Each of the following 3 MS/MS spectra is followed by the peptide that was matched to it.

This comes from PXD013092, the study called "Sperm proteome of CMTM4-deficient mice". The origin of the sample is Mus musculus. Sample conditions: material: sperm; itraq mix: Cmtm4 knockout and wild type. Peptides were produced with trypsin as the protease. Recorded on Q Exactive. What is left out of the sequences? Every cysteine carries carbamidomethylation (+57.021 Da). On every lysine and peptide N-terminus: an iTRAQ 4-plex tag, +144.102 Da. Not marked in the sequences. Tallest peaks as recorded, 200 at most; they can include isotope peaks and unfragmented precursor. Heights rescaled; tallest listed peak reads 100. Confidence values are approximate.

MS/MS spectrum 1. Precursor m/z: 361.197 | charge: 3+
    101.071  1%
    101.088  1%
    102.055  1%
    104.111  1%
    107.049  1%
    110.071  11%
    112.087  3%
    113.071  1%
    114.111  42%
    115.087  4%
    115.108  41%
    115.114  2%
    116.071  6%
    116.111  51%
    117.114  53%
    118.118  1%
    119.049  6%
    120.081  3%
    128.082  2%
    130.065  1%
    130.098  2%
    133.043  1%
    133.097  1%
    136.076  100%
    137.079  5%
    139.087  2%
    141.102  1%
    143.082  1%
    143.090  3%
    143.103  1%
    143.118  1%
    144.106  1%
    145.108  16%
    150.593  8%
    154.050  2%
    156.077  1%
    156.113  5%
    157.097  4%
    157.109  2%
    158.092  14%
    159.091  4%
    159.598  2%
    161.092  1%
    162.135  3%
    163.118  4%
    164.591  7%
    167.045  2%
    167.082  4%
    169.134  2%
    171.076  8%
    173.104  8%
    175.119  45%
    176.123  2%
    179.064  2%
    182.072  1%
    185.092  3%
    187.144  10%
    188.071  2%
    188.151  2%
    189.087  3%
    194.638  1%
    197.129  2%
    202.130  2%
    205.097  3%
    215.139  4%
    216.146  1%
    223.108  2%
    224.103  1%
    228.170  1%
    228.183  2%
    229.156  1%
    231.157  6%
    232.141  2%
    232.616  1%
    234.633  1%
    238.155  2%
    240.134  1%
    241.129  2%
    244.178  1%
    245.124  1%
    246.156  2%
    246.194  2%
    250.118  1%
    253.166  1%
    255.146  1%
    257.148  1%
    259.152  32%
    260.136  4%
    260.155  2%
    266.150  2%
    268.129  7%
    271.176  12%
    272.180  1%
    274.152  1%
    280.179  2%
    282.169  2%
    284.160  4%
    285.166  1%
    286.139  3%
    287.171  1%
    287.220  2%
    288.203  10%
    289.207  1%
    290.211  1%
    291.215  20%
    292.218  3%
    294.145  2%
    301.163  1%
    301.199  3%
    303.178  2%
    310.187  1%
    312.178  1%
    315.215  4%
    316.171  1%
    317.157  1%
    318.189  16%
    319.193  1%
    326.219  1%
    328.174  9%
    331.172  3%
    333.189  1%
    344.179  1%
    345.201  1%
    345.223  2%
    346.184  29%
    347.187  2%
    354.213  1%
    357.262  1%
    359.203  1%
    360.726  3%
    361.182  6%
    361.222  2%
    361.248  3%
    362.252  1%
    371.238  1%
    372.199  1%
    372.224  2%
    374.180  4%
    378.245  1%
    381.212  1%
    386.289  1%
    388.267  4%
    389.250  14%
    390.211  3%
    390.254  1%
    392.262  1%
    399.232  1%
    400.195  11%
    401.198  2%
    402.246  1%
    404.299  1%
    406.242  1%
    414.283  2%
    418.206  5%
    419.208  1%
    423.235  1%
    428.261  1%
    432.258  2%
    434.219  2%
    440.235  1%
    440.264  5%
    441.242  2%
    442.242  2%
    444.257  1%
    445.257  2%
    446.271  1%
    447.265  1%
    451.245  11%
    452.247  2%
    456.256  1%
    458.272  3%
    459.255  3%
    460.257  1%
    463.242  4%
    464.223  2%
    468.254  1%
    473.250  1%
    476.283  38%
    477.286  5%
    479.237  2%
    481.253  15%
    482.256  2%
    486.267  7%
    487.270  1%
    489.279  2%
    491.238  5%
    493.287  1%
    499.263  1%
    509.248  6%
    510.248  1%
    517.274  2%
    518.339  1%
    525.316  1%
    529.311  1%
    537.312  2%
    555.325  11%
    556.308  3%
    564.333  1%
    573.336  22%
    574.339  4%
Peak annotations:
  175.119 y1
  288.203 y2
  389.250 y3
  476.283 y4
  573.336 y5
  287.171 y5^2
  259.152 b1
  346.184 b2
  509.248 b3
  157.109 y1-H2O
  158.092 y1-NH3
  271.176 y2-NH3
  371.238 y3-H2O
  372.224 y3-NH3
  458.272 y4-H2O
  459.255 y4-NH3
  555.325 y5-H2O
  556.308 y5-NH3
  328.174 b2-H2O
  491.238 b3-H2O
  231.157 a1
  318.189 a2
  481.253 a3
  157.097 internal PS-CO
  161.092 internal ST-CO
  167.082 internal PS-H2O
  171.076 internal ST-H2O
  185.092 internal PS
  187.144 internal TL-CO
  189.087 internal ST
  197.129 internal TL-H2O
  215.139 internal TL
  268.129 internal PST-H2O
  286.139 internal PST
  112.087 imm. R-NH3
  136.076 imm. Y
  145.108 cleaved tag
  114.111 reporter
  115.108 reporter
  115.114 reporter
  116.111 reporter
  117.114 reporter
  118.118 reporter M+1
  137.079 imm. Y M+1
  176.123 y1 M+1
  260.155 b1 M+1
  272.180 y2-NH3 M+1
  289.207 y2 M+1
  319.193 a2 M+1
  347.187 b2 M+1
  390.254 y3 M+1
  460.257 y4-NH3 M+1
  477.286 y4 M+1
  482.256 a3 M+1
  510.248 b3 M+1
  574.339 y5 M+1
Top hit: NSYPSTLR
Confidence: 0.99
Modified residues: only the fixed ones; Molecular formula: C44[13C]3H76N13[15N]O15; Monoisotopic mass: 1080.5686 Da; Share of listed intensity explained: 68%; Species: Mus musculus

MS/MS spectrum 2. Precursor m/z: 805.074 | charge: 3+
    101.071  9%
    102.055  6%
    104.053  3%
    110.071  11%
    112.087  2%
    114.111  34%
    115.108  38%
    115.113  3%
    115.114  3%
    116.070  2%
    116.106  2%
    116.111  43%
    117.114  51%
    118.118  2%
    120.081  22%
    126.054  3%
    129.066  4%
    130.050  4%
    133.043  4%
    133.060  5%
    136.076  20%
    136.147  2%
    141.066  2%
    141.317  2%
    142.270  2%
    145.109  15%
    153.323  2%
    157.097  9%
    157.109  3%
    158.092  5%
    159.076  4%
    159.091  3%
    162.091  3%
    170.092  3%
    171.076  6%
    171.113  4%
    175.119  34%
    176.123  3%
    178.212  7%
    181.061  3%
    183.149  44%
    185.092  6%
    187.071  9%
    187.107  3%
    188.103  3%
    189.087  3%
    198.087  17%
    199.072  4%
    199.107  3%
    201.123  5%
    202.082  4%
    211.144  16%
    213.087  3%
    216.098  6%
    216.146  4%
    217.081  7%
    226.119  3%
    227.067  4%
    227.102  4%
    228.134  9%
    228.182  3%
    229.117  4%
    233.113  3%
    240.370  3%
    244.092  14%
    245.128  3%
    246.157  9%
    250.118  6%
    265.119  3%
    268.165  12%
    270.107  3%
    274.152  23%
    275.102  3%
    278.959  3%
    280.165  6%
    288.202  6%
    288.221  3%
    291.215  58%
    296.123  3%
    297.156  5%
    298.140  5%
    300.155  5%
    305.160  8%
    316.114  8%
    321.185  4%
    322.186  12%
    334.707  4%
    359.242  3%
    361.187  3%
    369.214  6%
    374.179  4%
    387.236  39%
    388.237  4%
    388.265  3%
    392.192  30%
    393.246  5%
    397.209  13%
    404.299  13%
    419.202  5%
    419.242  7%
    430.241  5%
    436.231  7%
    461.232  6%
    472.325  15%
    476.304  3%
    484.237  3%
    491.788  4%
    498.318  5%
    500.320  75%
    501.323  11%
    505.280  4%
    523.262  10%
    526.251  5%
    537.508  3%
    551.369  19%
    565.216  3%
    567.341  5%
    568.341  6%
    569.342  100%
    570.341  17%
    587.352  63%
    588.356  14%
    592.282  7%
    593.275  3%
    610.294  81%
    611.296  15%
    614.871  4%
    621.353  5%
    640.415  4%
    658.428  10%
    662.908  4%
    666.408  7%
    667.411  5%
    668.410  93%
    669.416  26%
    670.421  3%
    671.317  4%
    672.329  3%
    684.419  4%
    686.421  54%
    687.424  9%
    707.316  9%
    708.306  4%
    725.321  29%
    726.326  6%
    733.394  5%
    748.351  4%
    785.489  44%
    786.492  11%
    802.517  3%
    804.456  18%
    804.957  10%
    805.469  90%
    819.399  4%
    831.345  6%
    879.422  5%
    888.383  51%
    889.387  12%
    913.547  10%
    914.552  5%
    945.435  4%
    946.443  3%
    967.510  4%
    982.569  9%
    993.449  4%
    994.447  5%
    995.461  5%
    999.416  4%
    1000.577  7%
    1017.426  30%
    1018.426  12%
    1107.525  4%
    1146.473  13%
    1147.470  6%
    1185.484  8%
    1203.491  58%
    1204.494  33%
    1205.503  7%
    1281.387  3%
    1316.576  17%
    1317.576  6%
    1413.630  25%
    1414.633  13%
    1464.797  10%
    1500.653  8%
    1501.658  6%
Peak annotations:
  175.119 y1
  322.186 y2
  436.231 y3
  523.262 y4
  610.294 y5
  725.321 y6
  888.383 y7
  1017.426 y8
  1146.473 y9
  1203.491 y10
  1316.576 y11
  1413.630 y12
  707.316 y12^2
  1500.653 y13
  274.152 b1
  387.236 b2
  500.320 b3
  587.352 b4
  686.421 b5
  785.489 b6
  913.547 b7
  1000.577 b8
  157.109 y1-H2O
  158.092 y1-NH3
  305.160 y2-NH3
  419.202 y3-NH3
  592.282 y5-H2O
  999.416 y8-H2O
  1185.484 y10-H2O
  569.342 b4-H2O
  668.410 b5-H2O
  982.569 b8-H2O
  246.157 a1
  359.242 a2
  472.325 a3
  658.428 a5
  157.097 internal SP-CO
  159.076 internal GE-CO
  171.113 internal LG
  183.149 internal PL-CO
  185.092 internal SP
  187.071 internal GE
  187.107 internal SV
  188.103 internal QS-CO
  198.087 internal QS-H2O
  201.123 internal LS
  202.082 internal SN
  211.144 internal PL
  216.098 internal QS
  228.134 internal VQ
  268.165 internal PLG
  300.155 internal LGE
  316.114 internal GEE
  397.209 internal PLGE
  526.251 internal PLGEE
  101.071 imm. Q
  102.055 imm. E
  112.087 imm. R-NH3
  120.081 imm. F
  136.076 imm. Y
  145.109 cleaved tag
  114.111 reporter
  115.108 reporter
  115.113 reporter
  115.114 reporter
  116.106 reporter
  116.111 reporter
  117.114 reporter
  118.118 reporter M+1
  176.123 y1 M+1
  388.237 b2 M+1
  501.323 b3 M+1
  570.341 b4-H2O M+1
  588.356 b4 M+1
  611.296 y5 M+1
  669.416 b5-H2O M+1
  670.421 b5-H2O M+2
  687.424 b5 M+1
  726.326 y6 M+1
  786.492 b6 M+1
  889.387 y7 M+1
  914.552 b7 M+1
  1018.426 y8 M+1
  1147.470 y9 M+1
  1204.494 y10 M+1
  1205.503 y10 M+2
  1317.576 y11 M+1
  1414.633 y12 M+1
  1501.658 y13 M+1
Top hit: ELLSVVQSPLGEEYDSSNFR
Confidence: 0.99
Modified residues: only the fixed ones; Molecular formula: C103[13C]3H165N26[15N]O37; Monoisotopic mass: 2412.1931 Da; Share of listed intensity explained: 72%; Species: Mus musculus

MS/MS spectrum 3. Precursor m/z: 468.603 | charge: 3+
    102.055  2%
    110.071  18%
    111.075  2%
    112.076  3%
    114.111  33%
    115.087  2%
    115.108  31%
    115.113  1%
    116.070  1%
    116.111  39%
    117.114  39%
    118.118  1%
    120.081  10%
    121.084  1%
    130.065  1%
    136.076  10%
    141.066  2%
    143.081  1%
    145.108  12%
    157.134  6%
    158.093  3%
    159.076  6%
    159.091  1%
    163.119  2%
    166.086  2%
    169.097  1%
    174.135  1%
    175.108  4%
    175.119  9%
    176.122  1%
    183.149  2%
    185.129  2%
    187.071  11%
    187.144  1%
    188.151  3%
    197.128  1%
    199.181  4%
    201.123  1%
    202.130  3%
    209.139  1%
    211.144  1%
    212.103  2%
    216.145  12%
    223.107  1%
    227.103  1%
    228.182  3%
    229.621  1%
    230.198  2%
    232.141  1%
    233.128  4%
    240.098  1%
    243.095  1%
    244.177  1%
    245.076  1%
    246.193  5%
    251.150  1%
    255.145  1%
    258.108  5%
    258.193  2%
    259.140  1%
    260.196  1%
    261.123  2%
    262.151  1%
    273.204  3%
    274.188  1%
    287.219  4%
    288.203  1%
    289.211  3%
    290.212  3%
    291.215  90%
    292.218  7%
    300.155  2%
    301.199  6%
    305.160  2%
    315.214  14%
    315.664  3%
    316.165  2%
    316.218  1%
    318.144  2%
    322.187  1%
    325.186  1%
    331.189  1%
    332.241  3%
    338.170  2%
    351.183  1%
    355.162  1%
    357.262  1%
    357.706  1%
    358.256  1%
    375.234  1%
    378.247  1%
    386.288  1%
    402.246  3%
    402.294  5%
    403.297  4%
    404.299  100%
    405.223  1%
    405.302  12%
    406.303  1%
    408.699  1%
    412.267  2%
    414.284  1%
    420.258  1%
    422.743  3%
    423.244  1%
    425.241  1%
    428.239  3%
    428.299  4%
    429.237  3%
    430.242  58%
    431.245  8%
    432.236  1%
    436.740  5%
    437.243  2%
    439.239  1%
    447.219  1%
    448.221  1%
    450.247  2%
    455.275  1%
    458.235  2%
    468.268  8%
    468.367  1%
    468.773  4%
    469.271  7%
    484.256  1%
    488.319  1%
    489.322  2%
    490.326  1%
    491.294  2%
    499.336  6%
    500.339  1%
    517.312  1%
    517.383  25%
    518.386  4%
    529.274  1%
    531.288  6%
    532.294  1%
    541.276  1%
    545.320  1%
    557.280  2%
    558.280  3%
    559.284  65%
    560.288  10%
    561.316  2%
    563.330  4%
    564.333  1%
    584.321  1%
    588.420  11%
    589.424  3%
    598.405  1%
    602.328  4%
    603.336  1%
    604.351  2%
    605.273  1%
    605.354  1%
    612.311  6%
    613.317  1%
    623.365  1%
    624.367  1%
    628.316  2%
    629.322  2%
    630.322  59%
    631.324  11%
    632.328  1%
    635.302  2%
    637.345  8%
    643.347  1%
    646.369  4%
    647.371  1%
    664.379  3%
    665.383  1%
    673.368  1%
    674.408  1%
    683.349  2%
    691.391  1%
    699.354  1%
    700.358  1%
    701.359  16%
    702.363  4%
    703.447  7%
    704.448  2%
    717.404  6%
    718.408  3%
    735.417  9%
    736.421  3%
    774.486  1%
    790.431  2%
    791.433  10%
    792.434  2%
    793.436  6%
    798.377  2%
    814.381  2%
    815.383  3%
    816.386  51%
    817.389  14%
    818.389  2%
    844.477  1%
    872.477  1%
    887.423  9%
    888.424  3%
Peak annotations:
  291.215 y1
  404.299 y2
  517.383 y3
  588.420 y4
  703.447 y5
  774.486 y6
  216.145 b1
  315.214 b2
  430.242 b3
  559.284 b4
  630.322 b5
  701.359 b6
  816.386 b7
  887.423 b8
  273.204 y1-H2O
  274.188 y1-NH3
  386.288 y2-H2O
  541.276 b4-H2O
  612.311 b5-H2O
  683.349 b6-H2O
  798.377 b7-H2O
  188.151 a1
  287.219 a2
  402.246 a3
  531.288 a4
  602.328 a5
  673.368 a6
  115.087 internal AA-CO
  143.081 internal AA
  157.134 internal AL-CO
  159.076 internal AD-CO
  185.129 internal AL
  187.071 internal AD
  245.076 internal DE
  258.108 internal AAD
  300.155 internal DAL
  102.055 imm. E
  145.108 cleaved tag
  114.111 reporter
  115.108 reporter
  115.113 reporter
  116.111 reporter
  117.114 reporter
  118.118 reporter M+1
  292.218 y1 M+1
  316.218 b2 M+1
  405.302 y2 M+1
  406.303 y2 M+2
  431.245 b3 M+1
  518.386 y3 M+1
  532.294 a4 M+1
  560.288 b4 M+1
  589.424 y4 M+1
  603.336 a5 M+1
  613.317 b5-H2O M+1
  631.324 b5 M+1
  632.328 b5 M+2
  702.363 b6 M+1
  704.448 y5 M+1
  817.389 b7 M+1
  818.389 b7 M+2
  888.424 b8 M+1
Top hit: AVDEAADALLK
Confidence: 0.99
Modified residues: only the fixed ones; Molecular formula: C56[13C]6H106N14[15N]2O20; Monoisotopic mass: 1402.7911 Da; Share of listed intensity explained: 71%; Species: Mus musculus